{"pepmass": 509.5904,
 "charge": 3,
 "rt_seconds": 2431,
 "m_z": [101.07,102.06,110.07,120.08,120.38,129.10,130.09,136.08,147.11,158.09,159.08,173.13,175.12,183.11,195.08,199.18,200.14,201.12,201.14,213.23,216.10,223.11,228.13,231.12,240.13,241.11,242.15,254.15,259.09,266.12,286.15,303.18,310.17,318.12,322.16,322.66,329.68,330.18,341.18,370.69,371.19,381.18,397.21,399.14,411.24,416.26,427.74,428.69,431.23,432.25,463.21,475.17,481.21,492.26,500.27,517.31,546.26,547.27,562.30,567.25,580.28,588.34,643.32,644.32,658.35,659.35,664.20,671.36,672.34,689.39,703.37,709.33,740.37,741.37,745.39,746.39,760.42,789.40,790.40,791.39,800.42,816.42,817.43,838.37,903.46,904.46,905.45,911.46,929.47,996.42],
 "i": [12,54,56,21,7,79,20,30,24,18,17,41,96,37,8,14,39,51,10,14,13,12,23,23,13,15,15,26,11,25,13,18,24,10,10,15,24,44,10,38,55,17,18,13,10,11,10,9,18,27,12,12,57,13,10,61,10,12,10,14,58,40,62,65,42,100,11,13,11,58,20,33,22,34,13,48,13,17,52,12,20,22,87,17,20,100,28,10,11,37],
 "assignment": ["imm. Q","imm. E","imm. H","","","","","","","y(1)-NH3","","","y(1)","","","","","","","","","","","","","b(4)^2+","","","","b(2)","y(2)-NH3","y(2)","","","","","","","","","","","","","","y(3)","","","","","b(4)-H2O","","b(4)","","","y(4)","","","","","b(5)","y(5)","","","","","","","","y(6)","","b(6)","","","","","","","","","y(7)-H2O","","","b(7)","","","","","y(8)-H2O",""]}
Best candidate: HQSQVEETATLQR [99%]
Share of listed intensity explained: 27% | Bond coverage: 10 of 12 | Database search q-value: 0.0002 | Protein's organism: Mus musculus | Residues the ladder does not order: H1-Q2, S3-Q4
Probable co-eluting peptide: ISASPEASVR/2 at m/z 508.77, with 201.12 = b(2), 658.35 = y(6), 745.39 = y(7), 816.42 = y(8), 903.46 = y(9)

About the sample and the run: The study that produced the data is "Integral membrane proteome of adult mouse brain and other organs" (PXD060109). The material is from Mus musculus. Recorded for this sample: genotype: wild type; material: kidney; extract: integral membrane fraction (carbonate-extracted); time: adult. The proteins were cleaved with trypsin.